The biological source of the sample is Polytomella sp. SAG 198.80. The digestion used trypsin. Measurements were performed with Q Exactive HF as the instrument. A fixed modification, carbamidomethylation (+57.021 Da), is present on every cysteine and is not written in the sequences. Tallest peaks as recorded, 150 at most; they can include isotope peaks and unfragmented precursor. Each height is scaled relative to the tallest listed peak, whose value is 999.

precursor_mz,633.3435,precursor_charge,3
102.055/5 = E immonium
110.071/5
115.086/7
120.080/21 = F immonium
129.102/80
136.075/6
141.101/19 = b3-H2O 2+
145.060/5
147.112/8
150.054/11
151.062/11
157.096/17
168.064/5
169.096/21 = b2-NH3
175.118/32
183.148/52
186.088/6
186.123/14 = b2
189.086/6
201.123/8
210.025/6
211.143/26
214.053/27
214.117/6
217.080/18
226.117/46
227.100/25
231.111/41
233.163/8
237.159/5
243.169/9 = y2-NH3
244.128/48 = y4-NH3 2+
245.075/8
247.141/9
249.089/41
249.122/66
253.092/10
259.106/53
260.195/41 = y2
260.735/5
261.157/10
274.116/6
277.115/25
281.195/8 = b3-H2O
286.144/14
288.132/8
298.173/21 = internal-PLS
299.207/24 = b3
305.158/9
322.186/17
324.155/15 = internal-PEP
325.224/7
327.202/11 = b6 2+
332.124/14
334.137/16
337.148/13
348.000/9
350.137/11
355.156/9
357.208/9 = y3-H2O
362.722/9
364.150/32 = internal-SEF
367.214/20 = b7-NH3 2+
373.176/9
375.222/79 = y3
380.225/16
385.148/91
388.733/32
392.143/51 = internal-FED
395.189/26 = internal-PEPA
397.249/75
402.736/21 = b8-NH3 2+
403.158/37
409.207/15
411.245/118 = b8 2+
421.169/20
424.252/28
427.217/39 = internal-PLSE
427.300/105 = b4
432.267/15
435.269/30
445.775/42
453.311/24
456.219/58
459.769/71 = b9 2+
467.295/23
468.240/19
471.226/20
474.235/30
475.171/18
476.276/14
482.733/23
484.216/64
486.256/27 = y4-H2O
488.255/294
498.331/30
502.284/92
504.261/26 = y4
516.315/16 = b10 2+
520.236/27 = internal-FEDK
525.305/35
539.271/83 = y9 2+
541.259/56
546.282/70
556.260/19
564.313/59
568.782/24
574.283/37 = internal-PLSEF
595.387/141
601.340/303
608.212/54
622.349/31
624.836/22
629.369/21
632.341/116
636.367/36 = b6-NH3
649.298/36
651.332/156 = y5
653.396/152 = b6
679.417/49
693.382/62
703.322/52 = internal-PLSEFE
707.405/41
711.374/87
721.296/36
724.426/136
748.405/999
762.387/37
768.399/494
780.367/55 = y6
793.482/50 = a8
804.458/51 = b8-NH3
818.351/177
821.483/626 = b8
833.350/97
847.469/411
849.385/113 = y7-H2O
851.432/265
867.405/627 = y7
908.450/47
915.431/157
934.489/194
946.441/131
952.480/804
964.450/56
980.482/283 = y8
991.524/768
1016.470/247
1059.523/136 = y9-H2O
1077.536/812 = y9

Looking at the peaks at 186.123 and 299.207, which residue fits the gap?
Between the peaks lies a gap of 113.084, matching leucine or isoleucine (L/I), for which the residue mass is 113.084.

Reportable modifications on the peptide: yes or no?
No modifications to list.

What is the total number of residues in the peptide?
It contains 17 residues.

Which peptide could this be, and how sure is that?
KGLKPEPAPLSEFEDKL
ID confidence: 99%
Other possibilities: nothing close